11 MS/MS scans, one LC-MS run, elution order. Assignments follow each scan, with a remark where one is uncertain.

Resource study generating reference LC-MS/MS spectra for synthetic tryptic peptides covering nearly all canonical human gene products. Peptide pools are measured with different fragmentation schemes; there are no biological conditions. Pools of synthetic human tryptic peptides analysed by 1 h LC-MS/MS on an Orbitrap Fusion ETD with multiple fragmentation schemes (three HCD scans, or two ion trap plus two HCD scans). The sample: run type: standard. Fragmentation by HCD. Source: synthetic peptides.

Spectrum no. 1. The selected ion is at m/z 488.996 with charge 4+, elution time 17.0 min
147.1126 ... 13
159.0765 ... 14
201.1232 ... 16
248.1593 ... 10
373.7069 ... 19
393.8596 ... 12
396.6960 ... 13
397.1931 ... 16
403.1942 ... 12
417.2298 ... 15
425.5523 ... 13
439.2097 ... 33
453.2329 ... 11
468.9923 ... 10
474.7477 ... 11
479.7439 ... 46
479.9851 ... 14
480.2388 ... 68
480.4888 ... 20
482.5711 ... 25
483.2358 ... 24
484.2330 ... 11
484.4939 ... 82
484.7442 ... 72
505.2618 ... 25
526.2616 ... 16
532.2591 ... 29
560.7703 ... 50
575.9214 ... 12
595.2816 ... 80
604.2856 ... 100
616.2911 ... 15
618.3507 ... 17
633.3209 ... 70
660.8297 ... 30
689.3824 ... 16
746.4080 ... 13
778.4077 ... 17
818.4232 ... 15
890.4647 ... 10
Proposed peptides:
- RRSTDSSSVSGSLQQETK | 99%
Modified residues: none; Bonds covered: 9 of 17
Annotation: {"147.1126": "y1", "248.1593": "y2", "505.2618": "y4", "633.3209": "y5", "746.4080": "y6", "373.7069": "y6 2+", "890.4647": "y8", "439.2097": "b8 2+", "532.2591": "b10 2+", "560.7703": "b11 2+", "604.2856": "b12 2+", "403.1942": "b12 3+", "660.8297": "b13 2+", "526.2616": "b15 3+", "616.2911": "y5-NH3", "479.7439": "b9-H2O 2+", "595.2816": "b12-H2O 2+", "484.4939": "p-H2O 4+", "484.7442": "p-NH3 4+", "201.1232": "int(SL)"}

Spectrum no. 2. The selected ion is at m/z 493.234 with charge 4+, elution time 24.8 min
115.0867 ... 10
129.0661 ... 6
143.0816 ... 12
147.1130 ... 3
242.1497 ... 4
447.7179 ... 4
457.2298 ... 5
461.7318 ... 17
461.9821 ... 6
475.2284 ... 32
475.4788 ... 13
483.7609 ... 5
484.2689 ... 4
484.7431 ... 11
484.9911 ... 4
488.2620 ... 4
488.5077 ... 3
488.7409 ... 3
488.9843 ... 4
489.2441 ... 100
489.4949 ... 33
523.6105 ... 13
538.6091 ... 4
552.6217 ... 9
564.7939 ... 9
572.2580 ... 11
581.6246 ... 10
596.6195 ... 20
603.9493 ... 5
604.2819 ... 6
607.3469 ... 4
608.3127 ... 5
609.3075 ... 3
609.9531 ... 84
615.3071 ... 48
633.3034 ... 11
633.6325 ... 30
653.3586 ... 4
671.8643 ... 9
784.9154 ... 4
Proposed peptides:
- AALDHSC[Carbamidomethyl]SPSKGPVDWSR | 90%
Modified residues: carbamidomethylation on C7; Bonds covered: 5 of 17
Annotation: {"564.7939": "y10 2+", "608.3127": "y11 2+", "572.2580": "y15 3+", "609.9531": "y16 3+", "633.6325": "y17 3+", "475.4788": "y17 4+", "143.0816": "b2", "115.0867": "a2"}

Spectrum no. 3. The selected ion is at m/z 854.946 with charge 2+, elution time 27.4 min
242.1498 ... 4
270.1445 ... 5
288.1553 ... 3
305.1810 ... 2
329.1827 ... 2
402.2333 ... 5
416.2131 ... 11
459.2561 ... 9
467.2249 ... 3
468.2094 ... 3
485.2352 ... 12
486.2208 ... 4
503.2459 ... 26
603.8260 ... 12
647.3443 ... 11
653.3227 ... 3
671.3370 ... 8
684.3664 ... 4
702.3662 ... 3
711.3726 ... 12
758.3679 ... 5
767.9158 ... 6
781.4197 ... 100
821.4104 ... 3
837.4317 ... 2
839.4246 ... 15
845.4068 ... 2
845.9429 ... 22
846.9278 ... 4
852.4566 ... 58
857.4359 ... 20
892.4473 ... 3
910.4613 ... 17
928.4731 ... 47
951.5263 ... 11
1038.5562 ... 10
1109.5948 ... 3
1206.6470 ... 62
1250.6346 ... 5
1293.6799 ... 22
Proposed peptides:
- SSLQSPASVAPPQGPGTK | 99%
Modified residues: none; Bonds covered: 13 of 17
Annotation: {"305.1810": "y3", "402.2333": "y4", "459.2561": "y5", "684.3664": "y7", "781.4197": "y8", "852.4566": "y9", "951.5263": "y10", "1038.5562": "y11", "1109.5948": "y12", "1206.6470": "y13", "603.8260": "y13 2+", "1293.6799": "y14", "647.3443": "y14 2+", "711.3726": "y15 2+", "767.9158": "y16 2+", "288.1553": "b3", "416.2131": "b4", "503.2459": "b5", "671.3370": "b7", "758.3679": "b8", "857.4359": "b9", "928.4731": "b10", "1250.6346": "b13", "702.3662": "y15-H2O 2+", "270.1445": "b3-H2O", "485.2352": "b5-H2O", "486.2208": "b5-NH3", "653.3227": "b7-H2O", "839.4246": "b9-H2O", "910.4613": "b10-H2O", "845.9429": "p-H2O 2+", "242.1498": "int(LQ)", "329.1827": "int(SLQ)"}

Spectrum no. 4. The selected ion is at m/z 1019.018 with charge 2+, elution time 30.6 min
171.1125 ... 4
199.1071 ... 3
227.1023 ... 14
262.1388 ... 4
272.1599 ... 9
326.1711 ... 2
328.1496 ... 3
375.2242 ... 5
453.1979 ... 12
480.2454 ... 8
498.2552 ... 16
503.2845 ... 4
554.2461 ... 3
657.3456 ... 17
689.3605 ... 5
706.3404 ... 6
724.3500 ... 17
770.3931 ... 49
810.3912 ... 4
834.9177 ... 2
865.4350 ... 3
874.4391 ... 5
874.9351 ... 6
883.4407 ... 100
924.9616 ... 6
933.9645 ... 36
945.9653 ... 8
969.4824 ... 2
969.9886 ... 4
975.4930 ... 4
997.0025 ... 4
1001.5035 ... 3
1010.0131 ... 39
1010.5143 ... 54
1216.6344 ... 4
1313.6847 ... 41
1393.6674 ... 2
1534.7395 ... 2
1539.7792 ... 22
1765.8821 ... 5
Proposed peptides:
- VATPEPEPPSTNKWQLDK | 99%
Modified residues: none; Bonds covered: 12 of 17
Annotation: {"262.1388": "y2", "375.2242": "y3", "503.2845": "y4", "689.3605": "y5", "1216.6344": "y10", "1313.6847": "y11", "657.3456": "y11 2+", "1539.7792": "y13", "770.3931": "y13 2+", "834.9177": "y14 2+", "1765.8821": "y15", "883.4407": "y15 2+", "933.9645": "y16 2+", "969.4824": "y17 2+", "171.1125": "b2", "272.1599": "b3", "498.2552": "b5", "724.3500": "b7", "1534.7395": "b14", "945.9653": "b17 2+", "874.4391": "y15-H2O 2+", "874.9351": "y15-NH3 2+", "924.9616": "y16-H2O 2+", "480.2454": "b5-H2O", "706.3404": "b7-H2O", "1010.0131": "p-H2O 2+", "199.1071": "int(TP)", "227.1023": "int(PE)", "328.1496": "int(TPE)", "453.1979": "int(PEPE)", "969.9886": "y17 2+ M+1", "1010.5143": "p-H2O 2+ M+1"}

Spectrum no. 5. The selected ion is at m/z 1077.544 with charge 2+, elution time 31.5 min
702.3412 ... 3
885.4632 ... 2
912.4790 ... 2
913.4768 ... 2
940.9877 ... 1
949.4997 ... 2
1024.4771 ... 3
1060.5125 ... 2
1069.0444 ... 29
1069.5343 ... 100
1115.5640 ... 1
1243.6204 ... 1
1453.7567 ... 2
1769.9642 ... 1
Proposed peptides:
- QEQPDKFQIQPLPQSENK | 60%
Annotation: {"702.3412": "y6", "912.4790": "y8", "1069.0444": "p-NH3 2+", "913.4768": "y8 M+1"}

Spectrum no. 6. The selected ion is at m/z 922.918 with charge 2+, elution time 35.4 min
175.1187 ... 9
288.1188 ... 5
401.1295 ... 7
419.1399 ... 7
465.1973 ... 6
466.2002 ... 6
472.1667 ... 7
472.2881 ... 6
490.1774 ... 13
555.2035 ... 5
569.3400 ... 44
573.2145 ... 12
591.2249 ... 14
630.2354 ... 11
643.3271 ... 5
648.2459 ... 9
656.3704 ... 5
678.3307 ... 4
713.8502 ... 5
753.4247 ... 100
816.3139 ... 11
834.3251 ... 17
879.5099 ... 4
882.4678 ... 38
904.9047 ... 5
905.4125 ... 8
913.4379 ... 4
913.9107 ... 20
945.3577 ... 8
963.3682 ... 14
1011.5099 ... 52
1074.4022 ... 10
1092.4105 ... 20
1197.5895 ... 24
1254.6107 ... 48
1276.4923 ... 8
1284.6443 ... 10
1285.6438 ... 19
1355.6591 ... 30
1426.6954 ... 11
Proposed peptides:
- DSSEATGWEEPSPPSIR | 99%
Modified residues: none; Bonds covered: 11 of 16
Annotation: {"175.1187": "y1", "472.2881": "y4", "569.3400": "y5", "656.3704": "y6", "753.4247": "y7", "882.4678": "y8", "1011.5099": "y9", "1197.5895": "y10", "1254.6107": "y11", "1355.6591": "y12", "678.3307": "y12 2+", "1426.6954": "y13", "713.8502": "y13 2+", "419.1399": "b4", "490.1774": "b5", "591.2249": "b6", "648.2459": "b7", "834.3251": "b8", "963.3682": "b9", "1092.4105": "b10", "1276.4923": "b12", "401.1295": "b4-H2O", "472.1667": "b5-H2O", "573.2145": "b6-H2O", "630.2354": "b7-H2O", "816.3139": "b8-H2O", "945.3577": "b9-H2O", "1074.4022": "b10-H2O", "913.9107": "p-H2O 2+", "288.1188": "int(SEA)"}

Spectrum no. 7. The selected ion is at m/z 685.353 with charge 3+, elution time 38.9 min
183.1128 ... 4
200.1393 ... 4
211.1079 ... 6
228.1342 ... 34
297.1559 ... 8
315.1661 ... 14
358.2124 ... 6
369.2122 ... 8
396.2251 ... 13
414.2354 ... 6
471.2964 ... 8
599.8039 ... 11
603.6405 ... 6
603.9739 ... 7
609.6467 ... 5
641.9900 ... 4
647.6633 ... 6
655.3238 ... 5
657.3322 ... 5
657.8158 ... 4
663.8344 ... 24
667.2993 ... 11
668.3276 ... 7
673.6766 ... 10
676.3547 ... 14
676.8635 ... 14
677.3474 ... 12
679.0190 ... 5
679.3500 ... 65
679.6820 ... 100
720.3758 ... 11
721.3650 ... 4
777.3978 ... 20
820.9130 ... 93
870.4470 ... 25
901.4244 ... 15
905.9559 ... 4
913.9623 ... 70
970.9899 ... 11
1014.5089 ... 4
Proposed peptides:
- LNSVSNLQC[Carbamidomethyl]IHLLENSGR | 90%
Modified residues: carbamidomethylation on C9; Bonds covered: 8 of 17
Annotation: {"599.8039": "y10 2+", "663.8344": "y11 2+", "720.3758": "y12 2+", "777.3978": "y13 2+", "820.9130": "y14 2+", "870.4470": "y15 2+", "913.9623": "y16 2+", "609.6467": "y16 3+", "970.9899": "y17 2+", "647.6633": "y17 3+", "228.1342": "b2", "315.1661": "b3", "414.2354": "b4", "657.3322": "y6-H2O", "655.3238": "y11-NH3 2+", "211.1079": "b2-NH3", "297.1559": "b3-H2O", "396.2251": "b4-H2O", "200.1393": "a2", "679.3500": "p-H2O 3+", "679.6820": "p-NH3 3+"}

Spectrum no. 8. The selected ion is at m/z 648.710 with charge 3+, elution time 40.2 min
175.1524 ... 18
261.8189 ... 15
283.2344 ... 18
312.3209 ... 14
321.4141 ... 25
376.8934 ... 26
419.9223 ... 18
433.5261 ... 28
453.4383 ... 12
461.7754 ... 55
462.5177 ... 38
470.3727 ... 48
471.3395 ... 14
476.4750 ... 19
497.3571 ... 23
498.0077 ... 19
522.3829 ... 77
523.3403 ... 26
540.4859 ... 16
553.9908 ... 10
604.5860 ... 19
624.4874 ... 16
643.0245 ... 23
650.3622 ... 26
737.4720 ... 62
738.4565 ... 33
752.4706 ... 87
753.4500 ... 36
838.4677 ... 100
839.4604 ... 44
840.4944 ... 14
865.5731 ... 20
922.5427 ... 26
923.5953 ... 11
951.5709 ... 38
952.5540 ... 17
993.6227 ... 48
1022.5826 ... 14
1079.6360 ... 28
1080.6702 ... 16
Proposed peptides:
- RLSLPGQLGALTSQPLHR | 60%
Annotation: {"650.3622": "y5", "838.4677": "y7", "1022.5826": "y9", "922.5427": "b9", "461.7754": "b9 2+", "643.0245": "p-NH3 3+"}

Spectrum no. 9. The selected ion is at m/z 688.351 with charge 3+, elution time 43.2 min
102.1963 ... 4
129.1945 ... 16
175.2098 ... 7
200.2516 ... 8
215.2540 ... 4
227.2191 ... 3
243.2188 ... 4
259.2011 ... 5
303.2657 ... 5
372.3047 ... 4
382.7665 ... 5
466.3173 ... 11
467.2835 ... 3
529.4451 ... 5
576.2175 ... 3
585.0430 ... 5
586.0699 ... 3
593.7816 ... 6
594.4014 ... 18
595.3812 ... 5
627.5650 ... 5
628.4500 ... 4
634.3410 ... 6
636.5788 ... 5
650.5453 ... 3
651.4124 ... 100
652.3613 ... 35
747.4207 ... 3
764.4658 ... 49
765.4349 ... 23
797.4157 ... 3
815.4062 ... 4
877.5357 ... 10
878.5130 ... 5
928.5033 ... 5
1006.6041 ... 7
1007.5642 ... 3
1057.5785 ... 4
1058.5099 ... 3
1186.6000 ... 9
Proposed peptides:
- AKSPENSTLEEILGQYQR | 60%
Annotation: {"593.7816": "b11 2+"}

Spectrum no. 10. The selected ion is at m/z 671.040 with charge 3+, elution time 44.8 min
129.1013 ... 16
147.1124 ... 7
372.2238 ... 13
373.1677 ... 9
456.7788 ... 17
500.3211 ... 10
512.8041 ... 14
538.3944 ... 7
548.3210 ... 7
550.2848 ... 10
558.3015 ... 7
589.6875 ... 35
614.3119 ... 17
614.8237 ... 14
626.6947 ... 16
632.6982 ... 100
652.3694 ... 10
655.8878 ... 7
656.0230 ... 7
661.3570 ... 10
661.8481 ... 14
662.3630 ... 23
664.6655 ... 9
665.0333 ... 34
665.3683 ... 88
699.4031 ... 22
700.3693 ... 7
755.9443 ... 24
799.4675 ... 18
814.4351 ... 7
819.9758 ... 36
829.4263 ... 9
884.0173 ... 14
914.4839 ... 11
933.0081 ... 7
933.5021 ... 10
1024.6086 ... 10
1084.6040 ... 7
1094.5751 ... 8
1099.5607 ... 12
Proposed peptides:
- DEKQLSLLGDLEGLKPQK | 99%
Modified residues: none; Bonds covered: 13 of 17
Annotation: {"147.1124": "y1", "372.2238": "y3", "500.3211": "y4", "799.4675": "y7", "456.7788": "y8 2+", "1084.6040": "y10", "655.8878": "y12 2+", "699.4031": "y13 2+", "755.9443": "y14 2+", "819.9758": "y15 2+", "884.0173": "y16 2+", "589.6875": "y16 3+", "632.6982": "y17 3+", "373.1677": "b3", "614.3119": "b5", "814.4351": "b7", "1099.5607": "b10", "550.2848": "b10 2+", "933.0081": "b17 2+", "129.1013": "y1-H2O", "665.0333": "p-H2O 3+", "665.3683": "p-NH3 3+", "933.5021": "b17 2+ M+1"}

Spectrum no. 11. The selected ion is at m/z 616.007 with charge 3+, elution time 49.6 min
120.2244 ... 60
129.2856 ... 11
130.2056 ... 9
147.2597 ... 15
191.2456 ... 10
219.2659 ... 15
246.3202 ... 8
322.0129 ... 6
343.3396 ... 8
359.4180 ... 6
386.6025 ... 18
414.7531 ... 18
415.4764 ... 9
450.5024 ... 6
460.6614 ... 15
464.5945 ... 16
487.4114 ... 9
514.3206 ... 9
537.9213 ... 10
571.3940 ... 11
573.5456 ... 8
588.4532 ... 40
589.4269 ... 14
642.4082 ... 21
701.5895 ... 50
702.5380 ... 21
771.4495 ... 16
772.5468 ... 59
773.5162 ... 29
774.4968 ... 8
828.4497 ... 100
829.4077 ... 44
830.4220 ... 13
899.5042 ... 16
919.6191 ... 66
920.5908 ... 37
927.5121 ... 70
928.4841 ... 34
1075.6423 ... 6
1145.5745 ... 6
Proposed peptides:
- RLEDGAEGVFAITQLVK | 60%
Annotation: {"1075.6423": "y10", "1145.5745": "b11"}